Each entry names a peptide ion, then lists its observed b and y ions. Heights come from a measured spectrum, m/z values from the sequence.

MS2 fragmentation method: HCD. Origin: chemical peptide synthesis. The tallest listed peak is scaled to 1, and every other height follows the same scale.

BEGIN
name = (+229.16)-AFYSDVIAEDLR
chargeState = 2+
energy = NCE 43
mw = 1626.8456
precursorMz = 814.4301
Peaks
175.119   0.35 "y1"
288.203   1.00 "y2"
301.207   0.29 "b1"
403.230   0.07 "y3"
448.276   0.17 "b2"
532.273   0.02 "y4"
603.310   0.03 "y5"
611.339   0.07 "b3"
698.371   0.04 "b4"
716.394   0.03 "y6"
813.398   0.46 "b5"
815.462   0.14 "y7"
912.466   0.15 "b6"
930.489   0.01 "y8"
1017.521   0.03 "y9"
1025.551   0.04 "b7"
1180.584   0.02 "y10"
1327.653   0.02 "y11"
1340.657   0.01 "b10"
END

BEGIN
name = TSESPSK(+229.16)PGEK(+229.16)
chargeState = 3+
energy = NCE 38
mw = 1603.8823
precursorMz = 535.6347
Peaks
189.087   0.22 "b2"
318.130   0.06 "b3"
330.200   0.19 "y4++"
376.276   0.13 "y1"
405.162   0.04 "b4"
505.318   0.06 "y2"
508.829   0.14 "y5++"
552.345   0.20 "y6++"
562.340   0.16 "y3"
600.871   1.00 "y7++"
644.387   0.45 "y8++"
659.393   0.95 "y4"
708.909   0.25 "y9++"
752.425   0.04 "y10++"
946.504   0.02 "b7"
END

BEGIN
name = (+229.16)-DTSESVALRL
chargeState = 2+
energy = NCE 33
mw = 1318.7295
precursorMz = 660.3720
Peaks
132.102   0.02 "y1"
288.203   0.09 "y2"
345.197   0.47 "b1"
401.287   0.04 "y3"
446.245   0.11 "b2"
472.324   0.07 "y4"
533.277   0.07 "b3"
571.393   0.04 "y5"
594.825   1.00 "b9++"
658.425   0.39 "y6"
662.319   0.43 "b4"
749.352   0.28 "b5"
787.467   0.04 "y7"
848.420   0.31 "b6"
874.499   0.11 "y8"
919.457   0.42 "b7"
975.547   0.32 "y9"
1032.541   0.14 "b8"
END